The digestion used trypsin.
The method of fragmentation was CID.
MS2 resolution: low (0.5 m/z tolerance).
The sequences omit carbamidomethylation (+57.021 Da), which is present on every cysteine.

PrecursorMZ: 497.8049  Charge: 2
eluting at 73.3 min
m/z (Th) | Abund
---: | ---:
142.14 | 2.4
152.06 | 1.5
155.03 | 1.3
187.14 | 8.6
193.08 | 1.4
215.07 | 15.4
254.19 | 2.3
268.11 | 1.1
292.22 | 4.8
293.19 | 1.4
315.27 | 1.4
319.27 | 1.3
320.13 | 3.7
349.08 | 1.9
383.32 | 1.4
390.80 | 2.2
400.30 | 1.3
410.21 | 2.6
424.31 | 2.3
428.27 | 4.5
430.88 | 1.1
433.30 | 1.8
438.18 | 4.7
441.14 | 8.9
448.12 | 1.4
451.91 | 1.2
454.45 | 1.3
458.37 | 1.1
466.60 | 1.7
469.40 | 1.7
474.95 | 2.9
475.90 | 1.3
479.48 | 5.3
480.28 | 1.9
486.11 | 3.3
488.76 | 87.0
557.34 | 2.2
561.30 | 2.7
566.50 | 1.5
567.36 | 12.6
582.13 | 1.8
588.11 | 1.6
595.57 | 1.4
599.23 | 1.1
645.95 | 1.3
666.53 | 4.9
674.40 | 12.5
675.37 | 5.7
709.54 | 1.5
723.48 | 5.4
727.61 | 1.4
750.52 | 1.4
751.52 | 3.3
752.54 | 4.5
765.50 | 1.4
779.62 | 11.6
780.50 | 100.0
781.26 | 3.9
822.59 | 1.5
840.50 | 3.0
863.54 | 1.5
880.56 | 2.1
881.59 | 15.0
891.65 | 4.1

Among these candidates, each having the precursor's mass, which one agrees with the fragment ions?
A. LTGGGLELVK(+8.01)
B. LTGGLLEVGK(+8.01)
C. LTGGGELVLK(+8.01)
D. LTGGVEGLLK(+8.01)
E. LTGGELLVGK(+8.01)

D, sequence LTGGVEGLLK(+8.01). b and y ions that find a matching peak: 10 for A, 9 for B, 12 for C, 15 for D and 11 for E.

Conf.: almost certain, 99%
Peaks accounted for: a2 = 187.14; b2 = 215.07; b3-H2O = 254.19; y8²⁺ = 390.80; b5-H2O = 410.21; b5 = 428.27; y9²⁺ = 441.14; p-H2O²⁺ = 488.76; b6 = 557.34; y5 = 567.36; y6 = 666.53; y7 = 723.48; y8 = 780.50; b9 = 840.50; y9 = 881.59